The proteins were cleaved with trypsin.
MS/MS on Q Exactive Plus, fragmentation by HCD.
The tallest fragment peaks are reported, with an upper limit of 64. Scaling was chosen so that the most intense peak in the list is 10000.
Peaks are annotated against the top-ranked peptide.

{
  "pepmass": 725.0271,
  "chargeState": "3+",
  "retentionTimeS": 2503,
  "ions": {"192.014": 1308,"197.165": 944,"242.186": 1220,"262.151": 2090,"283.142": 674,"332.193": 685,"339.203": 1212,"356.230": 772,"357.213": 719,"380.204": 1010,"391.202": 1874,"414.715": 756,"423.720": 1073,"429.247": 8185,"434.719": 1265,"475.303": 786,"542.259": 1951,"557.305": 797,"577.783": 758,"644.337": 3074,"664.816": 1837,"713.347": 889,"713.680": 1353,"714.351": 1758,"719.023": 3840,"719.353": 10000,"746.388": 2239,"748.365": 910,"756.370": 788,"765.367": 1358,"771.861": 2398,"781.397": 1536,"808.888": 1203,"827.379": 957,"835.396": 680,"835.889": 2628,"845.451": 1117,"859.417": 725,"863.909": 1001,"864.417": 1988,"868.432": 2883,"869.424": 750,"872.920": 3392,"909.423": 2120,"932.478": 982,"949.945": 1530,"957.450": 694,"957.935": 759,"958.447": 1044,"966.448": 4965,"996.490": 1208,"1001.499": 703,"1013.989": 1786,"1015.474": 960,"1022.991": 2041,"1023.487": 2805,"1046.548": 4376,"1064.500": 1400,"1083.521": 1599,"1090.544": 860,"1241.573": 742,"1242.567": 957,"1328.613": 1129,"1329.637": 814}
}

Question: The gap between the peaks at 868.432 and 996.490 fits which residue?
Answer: The two peaks differ by 128.058; this matches glutamine (Q), residue mass 128.059.

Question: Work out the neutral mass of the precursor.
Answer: The neutral mass is 2172.059 Da, from (m/z − 1.00728) × 3.

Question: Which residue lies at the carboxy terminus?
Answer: K, lysine.

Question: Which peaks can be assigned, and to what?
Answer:
y3 +GQK 332.193
y4 +P 429.247
y5 +Q 557.305
y6 +S 644.337
y7 +H 781.397
y7²⁺ 391.202
y8 +S 868.432
y8²⁺ 434.719
y9 +Q 996.490
y10 +S 1083.521
y10²⁺ 542.259
y11²⁺ +A 577.783
y12 +S 1241.573
y13 +S 1328.613
y13²⁺ 664.816
y14²⁺ +V 714.351
y15²⁺ +D 771.861
y16²⁺ +Q 835.889
y17²⁺ +F 909.423
y18²⁺ +N 966.448
y19²⁺ +I 1022.991
b2 +KI 242.186
b3 +N 356.230
b6 +FQD 746.388
b7 +V 845.451
b8 +S 932.478
b10 +SA 1090.544
b14²⁺ 765.367
b15²⁺ +S 808.888
b16²⁺ +Q 872.920
b18²⁺ +PG 949.945
b19²⁺ +Q 1013.989
y16-NH3²⁺ 827.379
y18-H2O²⁺ 957.450
y18-NH3²⁺ 957.935
b3-NH3 339.203
b7-NH3²⁺ 414.715
b9-H2O 1001.499
b14-H2O²⁺ 756.370
b16-H2O²⁺ 863.909
b16-NH3²⁺ 864.417
p-H2O³⁺ 719.023
p-NH3³⁺ 719.353
internal-QPG 283.142
y19²⁺ 13C 1023.487
y12 13C 1242.567

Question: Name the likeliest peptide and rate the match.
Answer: KINFQDVSSASQSHSQPGQK
ID confidence: 99%
Alternative assignments: nothing close

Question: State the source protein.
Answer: Cle-1 (WBGene00096046, A0A2A6CIR4, Pristionchus pacificus), residues 366 to 385.

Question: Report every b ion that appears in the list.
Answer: b2, b3, b6, b7, b8, b10, b14, b15, b16, b18 and b19.

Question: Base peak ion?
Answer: Ion: p-NH3³⁺. m/z: 719.353. Corresponds to the whole peptide after loss of ammonia.